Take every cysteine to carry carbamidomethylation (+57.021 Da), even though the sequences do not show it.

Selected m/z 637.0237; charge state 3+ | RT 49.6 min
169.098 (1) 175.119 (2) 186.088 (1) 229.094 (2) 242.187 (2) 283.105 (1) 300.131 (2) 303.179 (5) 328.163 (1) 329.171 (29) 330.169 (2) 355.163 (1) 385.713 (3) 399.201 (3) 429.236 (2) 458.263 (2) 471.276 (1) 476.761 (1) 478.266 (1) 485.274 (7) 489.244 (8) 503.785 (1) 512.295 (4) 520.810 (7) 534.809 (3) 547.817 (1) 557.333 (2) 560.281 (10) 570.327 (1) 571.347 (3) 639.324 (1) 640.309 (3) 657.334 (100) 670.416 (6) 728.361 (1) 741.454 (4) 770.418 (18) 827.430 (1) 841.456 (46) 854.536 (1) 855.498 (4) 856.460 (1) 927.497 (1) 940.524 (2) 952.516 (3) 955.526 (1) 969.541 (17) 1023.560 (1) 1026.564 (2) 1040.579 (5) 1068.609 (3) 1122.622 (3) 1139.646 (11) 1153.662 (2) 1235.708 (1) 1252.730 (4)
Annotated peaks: 175.119 y_1 +R, 303.179 y_2 +Q, 489.244 y_4 +GE, 560.281 y_5 +A, 657.334 y_6 +P, 329.171 y_6²⁺, 770.418 y_7 +L, 385.713 y_7²⁺, 841.456 y_8 +A, 940.524 y_9 +V, 242.187 b_2 +LK, 458.263 b_4 +SE, 571.347 b_5 +L, 670.416 b_6 +V, 741.454 b_7 +A, 855.498 b_8 +N, 969.541 b_9 +N, 485.274 b_9²⁺, 1068.609 b_10 +V, 534.809 b_10²⁺, 1139.646 b_11 +A, 570.327 b_11²⁺, 1252.730 b_12 +L, 639.324 y_6-H2O, 640.309 y_6-NH3, 952.516 b_9-NH3, 476.761 b_9-NH3²⁺, 1122.622 b_11-NH3, 1235.708 b_12-NH3, 169.098 PA internal, 186.088 AN internal, 229.094 NN internal, 300.131 ANN internal, 328.163 NNV internal, 330.169 SEL internal, 355.163 PAGE internal, 399.201 VANN internal, 429.236 SELV internal
Possible identities:
1. LKSELVANNVALPAGEQR (secure)
Calculated mass: 1908.0429 Da | Backbone bonds with an ion: 14 of 17 | Measured neutral mass: 1908.049 Da | Residues whose order the peaks leave open: L1-K2, S3-E4, G15-E16

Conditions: Organism(s): Cricetulus griseus. Conditions of this sample: strain: CHO-K1GS (non-antibody producing); material: cell pellet; medium: CD FortiCHO with 4 mM L-glutamine; treatment: cycloheximide before harvest; dose: 100 µg/ml for 5 min; time: 96 h (exponential phase). Proteolysis was carried out with trypsin. The instrument was Orbitrap Eclipse, and the fragmentation method was HCD.